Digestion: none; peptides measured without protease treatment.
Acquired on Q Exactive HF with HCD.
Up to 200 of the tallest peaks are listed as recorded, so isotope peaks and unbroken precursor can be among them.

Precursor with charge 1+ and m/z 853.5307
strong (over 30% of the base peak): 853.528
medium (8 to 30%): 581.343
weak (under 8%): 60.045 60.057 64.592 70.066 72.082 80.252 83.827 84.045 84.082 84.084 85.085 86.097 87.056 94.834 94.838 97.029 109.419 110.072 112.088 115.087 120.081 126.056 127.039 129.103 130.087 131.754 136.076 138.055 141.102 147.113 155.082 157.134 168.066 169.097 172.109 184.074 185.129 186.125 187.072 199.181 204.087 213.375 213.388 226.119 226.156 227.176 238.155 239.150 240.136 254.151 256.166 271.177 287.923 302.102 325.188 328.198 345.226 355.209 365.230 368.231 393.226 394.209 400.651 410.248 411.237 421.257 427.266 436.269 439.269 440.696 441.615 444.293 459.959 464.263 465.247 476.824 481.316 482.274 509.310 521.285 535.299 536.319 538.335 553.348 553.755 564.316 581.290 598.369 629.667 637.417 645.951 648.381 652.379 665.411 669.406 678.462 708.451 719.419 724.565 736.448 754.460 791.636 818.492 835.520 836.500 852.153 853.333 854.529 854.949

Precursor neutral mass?
Take the m/z, subtract 1.00728, multiply what remains by 1, and you get 852.523 Da.

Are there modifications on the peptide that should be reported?
No modification to report.

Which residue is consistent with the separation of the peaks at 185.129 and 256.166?
The difference is 71.037, which corresponds to alanine (A), residue mass 71.037.

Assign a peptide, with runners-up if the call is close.
ALAPGVRAV
Probability correct: 99%
Next best: n/a

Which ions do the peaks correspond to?
70.066 [immonium P]; 72.082 [immonium V]; 86.097 [immonium L/I]; 112.088 [immonium R-NH3]; 157.134 [a2]; 185.129 [b2]; 226.119 [internal-APG]; 254.151 [internal-PGV]; 256.166 [b3]; 325.188 [internal-APGV]; 345.226 [y3]; 427.266 [y4-NH3]; 444.293 [y4]; 481.316 [a6]; 509.310 [b6]; 581.343 [y6-NH3]; 598.369 [y6]; 637.417 [a7]; 648.381 [b7-NH3]; 652.379 [y7-NH3]; 665.411 [b7]; 669.406 [y7]; 708.451 [a8]; 719.419 [b8-NH3]; 736.448 [b8]; 835.520 [p-H2O]; 836.500 [p-NH3]; 853.528 [p]; 854.529 [p isotope]